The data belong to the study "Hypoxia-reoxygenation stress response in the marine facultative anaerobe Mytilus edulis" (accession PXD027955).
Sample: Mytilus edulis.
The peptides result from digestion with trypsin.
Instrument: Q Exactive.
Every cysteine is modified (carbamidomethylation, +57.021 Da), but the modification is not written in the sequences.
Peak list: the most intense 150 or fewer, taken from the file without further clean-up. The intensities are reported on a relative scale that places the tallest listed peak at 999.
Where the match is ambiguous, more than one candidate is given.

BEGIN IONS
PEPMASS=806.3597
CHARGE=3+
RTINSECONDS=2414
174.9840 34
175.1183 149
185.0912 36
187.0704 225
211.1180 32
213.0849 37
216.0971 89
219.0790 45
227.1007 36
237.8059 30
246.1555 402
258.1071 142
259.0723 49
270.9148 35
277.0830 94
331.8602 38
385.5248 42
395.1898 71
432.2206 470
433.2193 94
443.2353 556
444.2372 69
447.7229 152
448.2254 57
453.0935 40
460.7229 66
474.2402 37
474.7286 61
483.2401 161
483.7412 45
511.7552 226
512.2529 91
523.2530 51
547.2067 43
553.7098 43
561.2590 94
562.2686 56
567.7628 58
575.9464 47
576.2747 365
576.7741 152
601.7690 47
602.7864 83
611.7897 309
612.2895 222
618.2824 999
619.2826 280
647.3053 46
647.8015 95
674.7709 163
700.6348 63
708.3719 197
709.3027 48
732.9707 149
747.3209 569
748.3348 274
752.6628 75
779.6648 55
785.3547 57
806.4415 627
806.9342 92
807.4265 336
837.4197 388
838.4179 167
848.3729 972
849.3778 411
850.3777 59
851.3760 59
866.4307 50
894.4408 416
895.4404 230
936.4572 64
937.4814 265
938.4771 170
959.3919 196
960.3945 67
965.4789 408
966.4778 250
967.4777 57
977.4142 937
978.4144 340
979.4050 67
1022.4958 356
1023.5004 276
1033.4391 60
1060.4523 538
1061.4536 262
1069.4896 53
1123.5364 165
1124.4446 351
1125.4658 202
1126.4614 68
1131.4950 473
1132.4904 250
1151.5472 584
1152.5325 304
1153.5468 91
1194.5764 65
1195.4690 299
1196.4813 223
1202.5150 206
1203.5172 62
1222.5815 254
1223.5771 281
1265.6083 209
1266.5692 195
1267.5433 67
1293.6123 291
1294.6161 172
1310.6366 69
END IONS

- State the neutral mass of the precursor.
  2416.057 Da [(m/z − 1.00728) × 3].

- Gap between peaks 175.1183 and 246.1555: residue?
  It works out to 71.0372, which fits alanine (A) (residue mass 71.0371).

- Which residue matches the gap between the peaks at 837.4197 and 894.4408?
  Gap of 57.0211 observed, consistent with residue mass 57.0215 for glycine (G).

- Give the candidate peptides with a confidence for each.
  TNARPPAEGAGEAAM[+15.9949]ETEGEGEAR
Estimated confidence: very high

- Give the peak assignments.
  618.28	y6
848.37	y8
977.41	y9
1151.55	b12
747.32	y7
443.24	b4
1060.45	y10-CH4SO
1131.50	y11-CH4SO
432.22	y4
894.44	b9
849.38	y8 isotope
965.48	b10
246.16	y2
837.42	b8
576.27	b12++
1022.50	b11
1124.44	y10
978.41	y9 isotope
611.79	b13++
1195.47	y11
1293.61	b14
1223.58	b13 isotope
619.28	y6 isotope
1023.50	b11 isotope
937.48	a10
1061.45	y10-CH4SO isotope
1222.58	b13
966.48	b10 isotope
1132.49	y11-CH4SO isotope
895.44	b9 isotope
511.76	b11++
187.07	int. EG
1196.48	y11 isotope
612.29	b13++ isotope
708.37	b7
959.39	y9-H2O
1294.62	b14 isotope
938.48	a10 isotope
838.42	b8 isotope
483.24	b10++
447.72	b9++
576.77	b12++ isotope
175.12	y1
258.11	int. AEG
277.08	int. M[+15.9949]E
561.26	y5
512.25	b11++ isotope
216.10	b2
602.79	b13-H2O++
395.19	int. PPAE
444.24	b4 isotope
960.39	y9-H2O isotope
979.41	y20-NH3++
1194.58	a13
474.73	b10-NH3++
851.38	y8 3rd isotope
850.38	y8 2nd isotope
567.76	b12-NH3++
448.23	b9++ isotope
967.48	b10 2nd isotope
785.35	b16++
523.25	b5-NH3
259.07	int. M[+15.9949]E-H2O
647.31	b14++
219.08	int. AM[+15.9949]
483.74	b10++ isotope
474.24	b10-H2O++

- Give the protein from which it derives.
  Proteasome subunit alpha type (MEDL_52999, A0A8S3UDK6), residues 242 to 265; the same sequence is also encoded elsewhere (other genes: 1).

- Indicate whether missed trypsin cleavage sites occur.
  There are none.